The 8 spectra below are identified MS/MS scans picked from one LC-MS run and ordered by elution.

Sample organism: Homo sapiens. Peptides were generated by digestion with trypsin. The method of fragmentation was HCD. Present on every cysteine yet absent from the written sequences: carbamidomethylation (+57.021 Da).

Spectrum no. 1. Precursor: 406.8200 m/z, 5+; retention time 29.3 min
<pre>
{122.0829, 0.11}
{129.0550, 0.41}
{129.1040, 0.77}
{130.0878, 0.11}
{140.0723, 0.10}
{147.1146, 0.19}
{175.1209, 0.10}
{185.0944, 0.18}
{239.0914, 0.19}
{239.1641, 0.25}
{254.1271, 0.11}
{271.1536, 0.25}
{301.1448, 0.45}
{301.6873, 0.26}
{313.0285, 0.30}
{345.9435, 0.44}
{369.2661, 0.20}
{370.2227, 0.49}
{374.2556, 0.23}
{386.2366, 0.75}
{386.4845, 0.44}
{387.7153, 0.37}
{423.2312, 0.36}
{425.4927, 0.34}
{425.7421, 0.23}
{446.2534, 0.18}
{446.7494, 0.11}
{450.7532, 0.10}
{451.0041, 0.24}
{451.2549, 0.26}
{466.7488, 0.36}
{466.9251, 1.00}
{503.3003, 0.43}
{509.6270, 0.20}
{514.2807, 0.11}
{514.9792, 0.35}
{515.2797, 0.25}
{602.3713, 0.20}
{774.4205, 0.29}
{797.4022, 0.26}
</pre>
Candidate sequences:
  ETTATKNRVPSAGDVEKAR	confident, 99%
Calculated monoisotopic mass: 2029.0552 Da; Protein: Mitochondrial import receptor subunit TOM34 (TOMM34, Q15785); Residues the ladder does not order: E1-T5, N7-V9, G13-D14, K17-A18
Annotated peaks: 175.1209: y1 +R; 374.2556: y3 +KA; 503.3003: y4 +E; 602.3713: y5 +V; 301.6873: y5^2; 774.4205: y7 +GD; 387.7153: y7^2; 423.2312: y8^2 +A; 466.7488: y9^2 +S; 515.2797: y10^2 +P; 466.9251: y13^3 +NRV; 509.6270: y14^3 +K; 370.2227: int(NRV)

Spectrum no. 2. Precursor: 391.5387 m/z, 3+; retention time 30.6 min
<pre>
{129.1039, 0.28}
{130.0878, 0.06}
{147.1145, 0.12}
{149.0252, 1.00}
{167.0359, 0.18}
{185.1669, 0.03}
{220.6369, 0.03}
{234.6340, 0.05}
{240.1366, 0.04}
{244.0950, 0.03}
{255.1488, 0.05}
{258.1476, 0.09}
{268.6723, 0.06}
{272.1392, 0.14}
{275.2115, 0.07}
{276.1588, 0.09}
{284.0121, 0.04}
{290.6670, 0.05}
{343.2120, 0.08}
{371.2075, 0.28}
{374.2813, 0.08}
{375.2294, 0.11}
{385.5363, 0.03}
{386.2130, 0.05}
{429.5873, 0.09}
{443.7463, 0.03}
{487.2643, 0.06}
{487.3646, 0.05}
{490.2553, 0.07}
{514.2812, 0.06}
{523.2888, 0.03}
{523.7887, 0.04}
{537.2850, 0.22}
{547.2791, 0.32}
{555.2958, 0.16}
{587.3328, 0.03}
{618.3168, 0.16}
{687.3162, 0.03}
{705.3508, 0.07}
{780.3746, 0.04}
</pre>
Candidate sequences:
  N(deam)RVPSAGDVEK	confident, 99%
Calculated monoisotopic mass: 1171.5833 Da; Protein: Mitochondrial import receptor subunit TOM34 (TOMM34, Q15785); Residues the ladder does not order: N1-R2
Annotated peaks: 147.1145: y1 +K; 276.1588: y2 +E; 375.2294: y3 +V; 490.2553: y4 +D; 547.2791: y5 +G; 618.3168: y6 +A; 705.3508: y7 +S; 272.1392: b2 +N(deam)R; 371.2075: b3 +V; 234.6340: b4^2 +P; 555.2958: b5 +S; 129.1039: y1-18; 130.0878: y1-17; 258.1476: y2-18; 537.2850: b5-18; 780.3746: b8-18; 343.2120: a3; 385.5363: precursor-18^3; 244.0950: int(AGD)

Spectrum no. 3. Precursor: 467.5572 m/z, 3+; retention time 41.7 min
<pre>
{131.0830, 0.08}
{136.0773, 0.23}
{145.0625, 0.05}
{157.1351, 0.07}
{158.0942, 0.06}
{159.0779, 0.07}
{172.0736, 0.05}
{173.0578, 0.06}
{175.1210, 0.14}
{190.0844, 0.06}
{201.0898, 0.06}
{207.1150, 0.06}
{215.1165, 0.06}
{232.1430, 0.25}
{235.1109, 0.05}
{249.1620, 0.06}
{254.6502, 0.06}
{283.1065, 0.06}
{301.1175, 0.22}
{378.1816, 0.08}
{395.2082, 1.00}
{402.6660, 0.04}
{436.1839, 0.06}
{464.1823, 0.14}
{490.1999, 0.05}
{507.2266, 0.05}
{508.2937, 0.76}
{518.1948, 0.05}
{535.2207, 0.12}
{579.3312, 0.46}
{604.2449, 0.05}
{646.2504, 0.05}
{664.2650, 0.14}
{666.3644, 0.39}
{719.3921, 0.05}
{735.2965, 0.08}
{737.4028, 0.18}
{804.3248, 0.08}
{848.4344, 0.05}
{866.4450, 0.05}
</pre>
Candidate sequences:
  N(deam)GQYAEASALYGR	probable, 90%
  NGQ(deam)YAEASALYGR	unlikely, 5%
Localization is not certain.
Calculated monoisotopic mass: 1399.6368 Da; Protein: Mitochondrial import receptor subunit TOM34 (TOMM34, Q15785); Residues the ladder does not order: N1-G2
Annotated peaks (first sequence): 175.1210: y1 +R; 232.1430: y2 +G; 395.2082: y3 +Y; 508.2937: y4 +L; 254.6502: y4^2; 579.3312: y5 +A; 666.3644: y6 +S; 737.4028: y7 +A; 866.4450: y8 +E; 173.0578: b2 +N(deam)G; 301.1175: b3 +Q; 464.1823: b4 +Y; 535.2207: b5 +A; 664.2650: b6 +E; 735.2965: b7 +A; 158.0942: y1-17; 215.1165: y2-17; 378.1816: y3-17; 719.3921: y7-18; 848.4344: y8-18; 283.1065: b3-18; 518.1948: b5-17; 646.2504: b6-18; 804.3248: b8-18; 145.0625: a2; 507.2266: a5; 131.0830: int(AS-28); 159.0779: int(AS); 201.0898: int(AE); 207.1150: int(YA-28); 235.1109: int(YA); 136.0773: imm(Y)

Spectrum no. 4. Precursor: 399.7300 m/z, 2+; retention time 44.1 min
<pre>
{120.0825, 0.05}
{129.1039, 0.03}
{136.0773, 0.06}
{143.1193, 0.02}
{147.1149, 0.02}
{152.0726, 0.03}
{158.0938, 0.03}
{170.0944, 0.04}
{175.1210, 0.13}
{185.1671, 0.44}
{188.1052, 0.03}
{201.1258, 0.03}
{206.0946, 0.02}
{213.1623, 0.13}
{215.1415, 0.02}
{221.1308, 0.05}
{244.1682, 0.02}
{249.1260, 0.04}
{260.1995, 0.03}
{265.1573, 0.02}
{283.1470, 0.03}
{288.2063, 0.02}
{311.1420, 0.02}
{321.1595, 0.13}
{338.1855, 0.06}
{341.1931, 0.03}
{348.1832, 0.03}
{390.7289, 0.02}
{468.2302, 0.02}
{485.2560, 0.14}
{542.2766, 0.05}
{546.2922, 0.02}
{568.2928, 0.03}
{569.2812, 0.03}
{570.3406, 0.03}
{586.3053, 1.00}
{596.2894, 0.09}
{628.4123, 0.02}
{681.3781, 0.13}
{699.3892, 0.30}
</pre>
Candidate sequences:
  VLTFYR	probable, 90%
Calculated monoisotopic mass: 797.4436 Da; Protein: Heat shock 70 kDa protein 4 (HSPA4, P34932); Residues the ladder does not order: none
Annotated peaks: 175.1210: y1 +R; 338.1855: y2 +Y; 485.2560: y3 +F; 586.3053: y4 +T; 699.3892: y5 +L; 213.1623: b2 +VL; 158.0938: y1-17; 321.1595: y2-17; 468.2302: y3-17; 568.2928: y4-18; 569.2812: y4-17; 681.3781: y5-18; 341.1931: y5-18^2; 185.1671: a2; 390.7289: precursor-18^2; 215.1415: int(LT); 221.1308: int(TF-28); 249.1260: int(TF); 283.1470: int(FY-28); 311.1420: int(FY); 120.0825: imm(F); 136.0773: imm(Y)

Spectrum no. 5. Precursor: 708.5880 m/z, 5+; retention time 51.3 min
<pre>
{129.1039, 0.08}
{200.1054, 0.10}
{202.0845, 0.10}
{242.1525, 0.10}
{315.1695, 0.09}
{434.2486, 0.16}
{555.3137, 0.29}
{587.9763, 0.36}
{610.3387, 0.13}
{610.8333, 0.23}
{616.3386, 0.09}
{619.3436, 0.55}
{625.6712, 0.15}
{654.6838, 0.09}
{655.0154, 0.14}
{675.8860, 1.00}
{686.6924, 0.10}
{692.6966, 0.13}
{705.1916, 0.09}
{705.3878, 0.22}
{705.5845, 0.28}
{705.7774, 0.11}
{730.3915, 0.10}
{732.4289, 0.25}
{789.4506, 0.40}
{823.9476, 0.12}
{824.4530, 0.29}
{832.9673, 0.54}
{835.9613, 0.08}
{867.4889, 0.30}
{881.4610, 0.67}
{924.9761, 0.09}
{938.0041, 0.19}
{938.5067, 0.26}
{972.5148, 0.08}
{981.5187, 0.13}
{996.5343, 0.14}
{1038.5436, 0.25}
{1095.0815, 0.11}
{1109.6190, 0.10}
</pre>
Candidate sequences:
  AQAHKALKDYKSSFADISNLLQIEPRNGPAQK	probable, 90%
Calculated monoisotopic mass: 3537.8692 Da; Protein: Mitochondrial import receptor subunit TOM34 (TOMM34, Q15785); Residues the ladder does not order: A1-Q2, A3-A15, P25-K32
Annotated peaks: 867.4889: y8; 434.2486: y8^2; 996.5343: y9 +E; 1109.6190: y10 +I; 555.3137: y10^2; 619.3436: y11^2 +Q; 675.8860: y12^2 +L; 732.4289: y13^2 +L; 789.4506: y14^2 +N; 832.9673: y15^2 +S; 200.1054: b2 +AQ; 823.9476: b15^2; 881.4610: b16^2 +D; 587.9763: b16^3; 938.0041: b17^2 +I; 625.6712: b17^3; 981.5187: b18^2 +S; 654.6838: b18^3; 1038.5436: b19^2 +N; 692.6966: b19^3; 1095.0815: b20^2 +L; 730.3915: b20^3; 129.1039: y1-18; 610.3387: y11-18^2; 610.8333: y11-17^2; 824.4530: y15-17^2; 938.5067: y17-17^2; 972.5148: b18-18^2; 202.0845: int(SN); 242.1525: int(LQ); 315.1695: int(ISN); 655.0154: b18^3 13C

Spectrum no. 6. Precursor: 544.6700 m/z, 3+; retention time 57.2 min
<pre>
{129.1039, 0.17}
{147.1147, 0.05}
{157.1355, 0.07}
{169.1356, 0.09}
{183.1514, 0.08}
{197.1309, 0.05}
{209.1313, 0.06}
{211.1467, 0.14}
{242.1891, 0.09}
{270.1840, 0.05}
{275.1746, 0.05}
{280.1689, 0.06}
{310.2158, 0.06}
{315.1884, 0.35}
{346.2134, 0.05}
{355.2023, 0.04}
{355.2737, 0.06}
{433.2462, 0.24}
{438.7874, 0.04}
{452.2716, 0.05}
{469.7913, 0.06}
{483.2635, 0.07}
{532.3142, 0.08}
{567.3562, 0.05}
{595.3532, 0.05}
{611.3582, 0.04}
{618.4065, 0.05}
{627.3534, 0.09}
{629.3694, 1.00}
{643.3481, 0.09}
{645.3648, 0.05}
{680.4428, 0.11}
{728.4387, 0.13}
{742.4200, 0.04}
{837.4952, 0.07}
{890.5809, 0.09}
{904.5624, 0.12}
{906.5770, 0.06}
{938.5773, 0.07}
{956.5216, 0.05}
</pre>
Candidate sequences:
  (ac)-LKLPSIPLVPVSAQK	probable, 90%
Calculated monoisotopic mass: 1631.0022 Da; Protein: Mitochondrial import receptor subunit TOM34 (TOMM34, Q15785); Residues the ladder does not order: L1-I6, P7-L8
Annotated peaks: 147.1147: y1 +K; 275.1746: y2 +Q; 346.2134: y3 +A; 433.2462: y4 +S; 532.3142: y5 +V; 629.3694: y6 +P; 315.1884: y6^2; 728.4387: y7 +V; 938.5773: y9 +PL; 469.7913: y9^2; 129.1039: y1-18; 611.3582: y6-18; 169.1356: int(VP-28); 183.1514: int(LP-28); 197.1309: int(VP); 211.1467: int(LP); 242.1891: int(KL); 310.2158: int(PLV); 355.2023: int(PVSA); 483.2635: int(PVSAQ)

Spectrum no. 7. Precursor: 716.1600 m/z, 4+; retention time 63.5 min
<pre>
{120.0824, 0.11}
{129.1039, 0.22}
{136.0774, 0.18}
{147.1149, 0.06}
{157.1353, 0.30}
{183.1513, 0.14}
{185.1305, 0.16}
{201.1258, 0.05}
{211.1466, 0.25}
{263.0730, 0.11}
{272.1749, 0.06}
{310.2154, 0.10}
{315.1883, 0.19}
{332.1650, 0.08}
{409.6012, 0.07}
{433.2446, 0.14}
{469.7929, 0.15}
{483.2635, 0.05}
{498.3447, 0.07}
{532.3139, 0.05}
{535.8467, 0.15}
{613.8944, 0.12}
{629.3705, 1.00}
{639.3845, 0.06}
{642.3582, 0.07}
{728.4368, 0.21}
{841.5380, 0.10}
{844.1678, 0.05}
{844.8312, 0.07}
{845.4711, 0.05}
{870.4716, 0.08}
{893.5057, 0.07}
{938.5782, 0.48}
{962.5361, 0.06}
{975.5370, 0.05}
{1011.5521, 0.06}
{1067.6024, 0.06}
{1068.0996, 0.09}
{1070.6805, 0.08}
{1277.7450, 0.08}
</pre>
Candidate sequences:
  ALM(ox)DSLGPEWRLKLPSIPLVPVSAQK	probable, 90%
Calculated monoisotopic mass: 2860.5885 Da; Protein: Mitochondrial import receptor subunit TOM34 (TOMM34, Q15785); Residues the ladder does not order: A1-L2, D4-I17, P18-L19, S23-Q25
Annotated peaks: 147.1149: y1 +K; 433.2446: y4 +SAQ; 532.3139: y5 +V; 629.3705: y6 +P; 315.1883: y6^2; 728.4368: y7 +V; 938.5782: y9 +PL; 469.7929: y9^2; 844.1678: y23^3; 185.1305: b2 +AL; 332.1650: b3 +M(ox); 962.5361: b17^2; 1067.6024: b19^2 +PL; 129.1039: y1-18; 157.1353: a2; 183.1513: int(LP-28); 201.1258: int(SL); 211.1466: int(LP); 263.0730: int(M(ox)D); 310.2154: int(PLV); 483.2635: int(PVSAQ); 1068.0996: b19^2 13C

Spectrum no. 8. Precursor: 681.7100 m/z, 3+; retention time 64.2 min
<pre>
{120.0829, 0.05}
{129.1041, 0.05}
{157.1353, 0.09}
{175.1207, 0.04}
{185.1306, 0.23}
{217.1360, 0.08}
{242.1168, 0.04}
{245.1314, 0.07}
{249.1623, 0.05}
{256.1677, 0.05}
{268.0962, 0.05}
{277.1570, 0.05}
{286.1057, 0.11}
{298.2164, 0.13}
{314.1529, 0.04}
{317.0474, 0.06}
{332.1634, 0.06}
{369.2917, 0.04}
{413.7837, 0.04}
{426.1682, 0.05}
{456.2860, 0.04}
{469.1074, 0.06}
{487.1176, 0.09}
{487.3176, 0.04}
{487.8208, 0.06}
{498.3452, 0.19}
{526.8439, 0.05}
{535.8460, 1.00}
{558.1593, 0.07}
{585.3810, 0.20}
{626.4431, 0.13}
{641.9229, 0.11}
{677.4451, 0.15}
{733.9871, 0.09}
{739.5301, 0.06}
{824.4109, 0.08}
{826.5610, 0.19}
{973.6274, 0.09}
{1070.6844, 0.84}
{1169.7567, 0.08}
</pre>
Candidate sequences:
  (ac)-DCTSALALVPFSIKPLLR	probable, 90%
Calculated monoisotopic mass: 2042.1234 Da; Protein: Mitochondrial import receptor subunit TOM34 (TOMM34, Q15785); Residues the ladder does not order: D1-A5, P15-L17
Annotated peaks: 175.1207: y1 +R; 498.3452: y4 +PLL; 626.4431: y5 +K; 739.5301: y6 +I; 826.5610: y7 +S; 413.7837: y7^2; 973.6274: y8 +F; 487.3176: y8^2; 1070.6844: y9 +P; 535.8460: y9^2; 1169.7567: y10 +V; 585.3810: y10^2; 641.9229: y11^2 +L; 677.4451: y12^2 +A; 733.9871: y13^2 +L; 526.8439: y9-18^2; 157.1353: int(AL-28); 185.1306: int(AL); 217.1360: int(PF-28); 245.1314: int(PF); 256.1677: int(ALA); 298.2164: int(LAL); 314.1529: int(PFS-18); 332.1634: int(PFS); 120.0829: imm(F)